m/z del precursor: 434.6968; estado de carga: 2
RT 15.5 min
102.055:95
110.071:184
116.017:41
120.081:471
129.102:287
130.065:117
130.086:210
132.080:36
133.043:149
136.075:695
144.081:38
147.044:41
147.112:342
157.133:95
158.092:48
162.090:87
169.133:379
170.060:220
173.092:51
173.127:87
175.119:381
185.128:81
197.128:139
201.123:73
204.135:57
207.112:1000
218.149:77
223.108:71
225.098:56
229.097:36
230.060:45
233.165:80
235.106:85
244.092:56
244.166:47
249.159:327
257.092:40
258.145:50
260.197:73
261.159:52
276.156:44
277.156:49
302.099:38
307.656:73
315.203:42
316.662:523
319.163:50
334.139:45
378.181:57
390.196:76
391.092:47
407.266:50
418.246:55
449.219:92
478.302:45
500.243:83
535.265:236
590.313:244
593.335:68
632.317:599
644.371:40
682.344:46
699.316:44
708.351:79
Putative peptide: C(cam)DDAFIK
Confidence: high, 98%
Mods: carbamidomethylation on C1; Precursor mass error: -0.7 ppm; Matched intensity: 20%; Bond coverage: 6 of 6; Precursor neutral mass: 867.379 Da; Order taken from the database: none
Peak annotations: imm. F at 120.081, y1-H2O+ at 129.102, y1-NH3+ at 130.086, a1+ at 133.043, y1+ at 147.112, y2+ at 260.197, b3+ at 391.092, y3+ at 407.266, y4+ at 478.302, y5+ at 593.335, y6+ at 708.351

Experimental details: Sampled organism(s): Arabidopsis thaliana. Sample details: material: anthers; time: flower stage 12-15; genotype: QQS overexpression (35S:QQS-Flag); extract: anti-FLAG immunoprecipitation. Digestion: trypsin. Recorded with HCD fragmentation (instrument: LTQ).